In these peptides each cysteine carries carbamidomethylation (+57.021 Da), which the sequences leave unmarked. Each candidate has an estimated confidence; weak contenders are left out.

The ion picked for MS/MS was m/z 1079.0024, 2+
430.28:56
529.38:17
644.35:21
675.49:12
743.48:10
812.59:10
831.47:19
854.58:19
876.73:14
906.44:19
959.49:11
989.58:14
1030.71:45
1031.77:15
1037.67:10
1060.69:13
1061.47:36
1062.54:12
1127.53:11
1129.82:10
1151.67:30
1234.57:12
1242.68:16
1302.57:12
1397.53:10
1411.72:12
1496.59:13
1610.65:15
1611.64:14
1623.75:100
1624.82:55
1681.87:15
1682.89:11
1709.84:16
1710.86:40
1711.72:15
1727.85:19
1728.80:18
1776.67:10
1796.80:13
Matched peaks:
- y4, 430.28
- y5, 529.38
- y6, 644.35
- y7, 743.48
- y14++, 812.59
- y15++, 876.73
- y8, 906.44
- b8-NH3, 989.58
- y9, 1037.67
- y10, 1151.67
- b10-NH3, 1234.57
- b11-NH3, 1397.53
- y12, 1411.72
- b13-H2O, 1610.65
- b13-H2O iso1, 1611.64
- y14, 1623.75
- y14 iso1, 1624.82
- b14-H2O, 1709.84
- b14-NH3, 1710.86
- b14-NH3 iso1, 1711.72
- b14, 1727.85
- b14 iso1, 1728.80
Matches:
1. QNYQPDFINMYVDVPGEK - 99%
Molecular formula: C97H141N23O31S; Precursor error: +0.8 ppm; Cleavages seen: 10 of 17; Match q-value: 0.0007; Organism: Saccharomyces cerevisiae

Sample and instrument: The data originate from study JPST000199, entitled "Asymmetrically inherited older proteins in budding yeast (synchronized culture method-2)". The material is from Saccharomyces cerevisiae. Recorded for this sample: run type: fraction series; material: daughter cells; time: one synchronized cell cycle from virgin G1 cells; fraction: 2. The proteins underwent trypsin digestion. The instrument in this experiment was LTQ Orbitrap. Fragment m/z values are accurate only to about 0.5.